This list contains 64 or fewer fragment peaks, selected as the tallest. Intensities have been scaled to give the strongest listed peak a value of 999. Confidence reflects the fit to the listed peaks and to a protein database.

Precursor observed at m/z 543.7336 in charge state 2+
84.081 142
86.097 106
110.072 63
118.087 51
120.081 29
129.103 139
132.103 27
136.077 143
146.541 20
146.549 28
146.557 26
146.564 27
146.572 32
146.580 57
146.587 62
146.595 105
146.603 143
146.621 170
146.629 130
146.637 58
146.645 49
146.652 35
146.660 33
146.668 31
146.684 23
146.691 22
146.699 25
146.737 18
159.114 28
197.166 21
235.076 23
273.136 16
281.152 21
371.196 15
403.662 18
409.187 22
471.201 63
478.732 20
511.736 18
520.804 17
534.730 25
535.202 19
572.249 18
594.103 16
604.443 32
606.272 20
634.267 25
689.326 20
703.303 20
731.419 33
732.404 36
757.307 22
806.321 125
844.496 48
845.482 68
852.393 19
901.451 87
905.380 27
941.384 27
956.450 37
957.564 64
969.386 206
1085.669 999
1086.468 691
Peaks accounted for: imm H at 110.072; y1 at 118.087; imm Y at 136.077; b2 at 235.076; y2 at 281.152; b7^2+ at 403.662; b4-CH4SO at 471.201; p-CH4SO^2+ at 511.736; p-H2O^2+ at 534.730; b4 at 535.202; a5 at 606.272; b5 at 634.267; y6 at 689.326; b7 at 806.321; y7 at 852.393; b8-CH4SO at 905.380; a8 at 941.384; b8 at 969.386; p at 1086.468
Top hit: SM(+15.99)YHVGDYV (firm, 99%)
Calculated monoisotopic mass: 1085.4488 Da
Error: +3.5 ppm
Explained intensity: 34%
Bonds covered: 6 of 8
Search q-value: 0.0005
Protein match: Protein polybromo-1 (PBRM1, Q86U86)
Precursor neutral mass: 1085.453 Da
Order taken from the database: S1-M2, G6-D7

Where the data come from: The sample is from Homo sapiens. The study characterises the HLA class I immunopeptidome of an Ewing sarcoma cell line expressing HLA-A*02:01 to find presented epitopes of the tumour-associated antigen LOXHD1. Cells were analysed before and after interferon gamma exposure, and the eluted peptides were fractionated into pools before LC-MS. Recorded for this sample: run type: fraction series; strain: SK-N-MC expressing HLA-A*02:01; material: cells; health: Ewing sarcoma; treatment: untreated; extract: HLA class I peptides (bb7.2 immunoprecipitation); fraction: 9. Digestion enzyme: none used. The instrument was Orbitrap Fusion.